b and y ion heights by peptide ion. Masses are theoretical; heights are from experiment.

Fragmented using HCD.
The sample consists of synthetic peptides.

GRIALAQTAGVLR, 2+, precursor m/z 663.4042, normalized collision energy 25
1151.690 / 0.590 [b12]; 1112.679 / 0.620 [y11]; 1038.605 / 0.230 [b11]; 999.595 / 0.220 [y10]; 939.537 / 0.180 [b10]; 928.557 / 0.210 [y9]
815.473 / 0.390 [y8]; 744.436 / 0.270 [y7]; 616.378 / 0.190 [y6]; 519.806 / 0.140 [b11++]; 515.330 / 0.130 [y5]; 511.335 / 0.160 [b5]
327.214 / 0.120 [b3]; 288.203 / 0.160 [y2]; 214.130 / 0.400 [b2]; 175.119 / 1.000 [y1]

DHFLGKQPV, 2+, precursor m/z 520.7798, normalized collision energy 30
826.421 / 0.250 [b7]; 788.466 / 0.110 [y7]; 698.362 / 0.100 [b6]; 641.398 / 0.090 [y6]; 570.267 / 0.060 [b5]; 528.314 / 0.090 [y5]
513.246 / 0.120 [b4]; 463.266 / 0.060 [y8++]; 462.240 / 0.080 [b8++]; 413.714 / 0.030 [b7++]; 400.162 / 0.330 [b3]; 343.198 / 0.040 [y3]
253.093 / 0.600 [b2]; 215.139 / 1.000 [y2]; 118.086 / 0.030 [y1]

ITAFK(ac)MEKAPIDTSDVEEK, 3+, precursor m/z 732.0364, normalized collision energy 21
1203.574 / 0.050 [y11]; 1132.537 / 0.300 [y10]; 1062.565 / 0.450 [b9]; 1041.009 / 0.360 [y18++]; 1035.484 / 0.100 [y9]; 991.528 / 0.080 [b8]
990.485 / 0.820 [y17++]; 954.967 / 0.300 [y16++]; 922.400 / 0.300 [y8]; 881.432 / 0.310 [y15++]; 863.433 / 0.070 [b7]; 845.921 / 0.030 [b15++]
807.373 / 0.130 [y7]; 796.380 / 0.320 [y14++]; 744.892 / 0.050 [b13++]; 734.391 / 0.030 [b6]; 730.859 / 0.120 [y13++]; 706.325 / 0.080 [y6]
694.368 / 0.170 [b12++]; 666.338 / 0.090 [y12++]; 636.855 / 0.080 [b11++]; 619.293 / 0.040 [y5]; 603.350 / 0.070 [b5]; 602.291 / 0.100 [y11++]
580.313 / 0.110 [b10++]; 566.772 / 1.000 [y10++]; 531.786 / 0.230 [b9++]; 504.266 / 0.040 [y4]; 496.268 / 0.090 [b8++]; 433.245 / 0.030 [b4]
286.176 / 0.030 [b3]; 276.155 / 0.030 [y2]; 215.139 / 0.180 [b2]; 147.113 / 0.020 [y1]

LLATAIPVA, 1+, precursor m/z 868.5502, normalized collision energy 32
583.381 / 0.110 [b6]; 470.297 / 1.000 [y5]; 399.260 / 0.520 [y4]; 298.213 / 0.370 [b3]; 286.176 / 0.920 [y3]; 227.175 / 0.230 [b2]
189.123 / 0.040 [y2]

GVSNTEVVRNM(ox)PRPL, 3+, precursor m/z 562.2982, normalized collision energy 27
764.899 / 1.000 [y13++]; 721.383 / 0.170 [y12++]; 664.361 / 0.230 [y11++]; 613.837 / 0.170 [y10++]; 549.316 / 0.120 [y9++]; 499.782 / 0.060 [y8++]
482.309 / 0.020 [y4]; 450.248 / 0.030 [y7++]; 244.129 / 0.030 [b3]; 229.155 / 0.010 [y2]; 157.097 / 0.190 [b2]; 132.102 / 0.010 [y1]

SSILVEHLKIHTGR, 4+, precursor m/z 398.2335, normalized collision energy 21
711.426 / 0.010 [y6]; 651.886 / 0.320 [y11++]; 595.344 / 0.420 [y10++]; 583.331 / 0.020 [y5]; 545.809 / 0.150 [y9++]; 501.632 / 0.290 [y13+++]
481.288 / 0.090 [y8++]; 472.621 / 1.000 [y12+++]; 470.247 / 0.030 [y4]; 434.926 / 0.850 [y11+++]; 412.759 / 0.040 [y7++]; 397.232 / 0.250 [y10+++]
364.209 / 0.030 [y9+++]; 333.188 / 0.030 [y3]; 321.195 / 0.030 [y8+++]; 288.155 / 0.030 [b3]; 235.627 / 0.010 [y4++]; 175.071 / 0.170 [b2]

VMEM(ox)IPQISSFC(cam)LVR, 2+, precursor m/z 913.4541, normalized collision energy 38
1319.714 / 0.050 [y11]; 1206.630 / 1.000 [y10]; 1109.577 / 0.050 [y9]; 981.519 / 0.100 [y8]; 868.435 / 0.180 [y7]; 781.403 / 0.060 [y6]
694.370 / 0.030 [y5]; 547.302 / 0.030 [y4]; 507.194 / 0.160 [b4]; 387.271 / 0.020 [y3]; 360.159 / 0.250 [b3]; 274.187 / 0.020 [y2]
231.116 / 0.160 [b2]; 175.119 / 0.120 [y1]

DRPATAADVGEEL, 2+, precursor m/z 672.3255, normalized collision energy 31
1212.549 / 0.130 [b12]; 1083.506 / 0.660 [b11]; 954.464 / 0.380 [b10]; 897.442 / 0.620 [b9]; 798.374 / 1.000 [b8]; 683.347 / 0.220 [b7]
612.310 / 0.120 [b6]; 606.778 / 0.020 [b12++]; 546.277 / 0.040 [y5]; 542.257 / 0.060 [b11++]; 541.273 / 0.080 [b5]; 477.736 / 0.170 [b10++]
449.225 / 0.110 [b9++]; 447.209 / 0.040 [y4]; 440.225 / 0.070 [b4]; 399.691 / 0.190 [b8++]; 390.187 / 0.030 [y3]; 342.177 / 0.030 [b7++]
272.135 / 0.110 [b2]; 261.145 / 0.170 [y2]; 132.102 / 0.150 [y1]

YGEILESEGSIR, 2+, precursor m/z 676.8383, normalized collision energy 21
1189.606 / 0.080 [y11]; 1178.558 / 0.010 [b11]; 1132.584 / 0.040 [y10]; 1065.474 / 0.020 [b10]; 1003.542 / 0.290 [y9]; 978.441 / 0.020 [b9]
921.420 / 0.050 [b8]; 890.458 / 1.000 [y8]; 792.377 / 0.050 [b7]; 777.374 / 0.880 [y7]; 705.345 / 0.220 [b6]; 648.331 / 0.580 [y6]
595.307 / 0.030 [y11++]; 576.303 / 0.310 [b5]; 566.796 / 0.100 [y10++]; 561.299 / 0.130 [y5]; 502.275 / 0.030 [y9++]; 463.219 / 0.470 [b4]
445.733 / 0.020 [y8++]; 432.257 / 0.190 [y4]; 375.235 / 0.050 [y3]; 350.135 / 0.560 [b3]; 288.203 / 0.040 [y2]; 221.092 / 0.130 [b2]
175.119 / 0.060 [y1]

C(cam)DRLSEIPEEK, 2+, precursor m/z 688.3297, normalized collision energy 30
1229.547 / 0.180 [b10]; 1100.504 / 0.410 [b9]; 874.409 / 1.000 [b7]; 761.325 / 0.630 [b6]; 632.282 / 0.020 [b5]; 615.335 / 0.090 [y5]
550.801 / 0.100 [y9++]; 545.250 / 0.010 [b4]; 502.251 / 0.870 [y4]; 486.234 / 0.020 [b8++]; 437.708 / 0.030 [b7++]; 432.166 / 0.020 [b3]
405.198 / 0.020 [y3]; 276.155 / 0.390 [y2]; 147.113 / 0.210 [y1]

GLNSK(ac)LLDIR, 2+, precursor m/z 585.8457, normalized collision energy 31
1000.579 / 0.420 [y8]; 886.536 / 0.580 [y7]; 883.488 / 0.010 [b8]; 799.504 / 0.460 [y6]; 655.377 / 0.030 [b6]; 629.398 / 1.000 [y5]
557.335 / 0.020 [y9++]; 542.293 / 0.050 [b5]; 516.314 / 0.610 [y4]; 500.793 / 0.090 [y8++]; 443.771 / 0.080 [y7++]; 403.230 / 0.470 [y3]
400.255 / 0.060 [y6++]; 372.188 / 0.250 [b4]; 288.203 / 0.970 [y2]; 285.156 / 0.130 [b3]; 175.119 / 0.200 [y1]; 171.113 / 0.290 [b2]

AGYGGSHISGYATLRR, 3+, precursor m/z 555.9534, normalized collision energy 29
797.908 / 0.200 [y15++]; 769.397 / 0.220 [y14++]; 746.371 / 0.010 [b15++]; 687.865 / 1.000 [y13++]; 659.355 / 0.250 [y12++]; 630.844 / 0.090 [y11++]
587.328 / 0.150 [y10++]; 518.799 / 0.110 [y9++]; 462.257 / 0.080 [y8++]; 349.151 / 0.020 [b4]; 292.129 / 0.030 [b3]; 175.119 / 0.060 [y1]
129.066 / 0.060 [b2]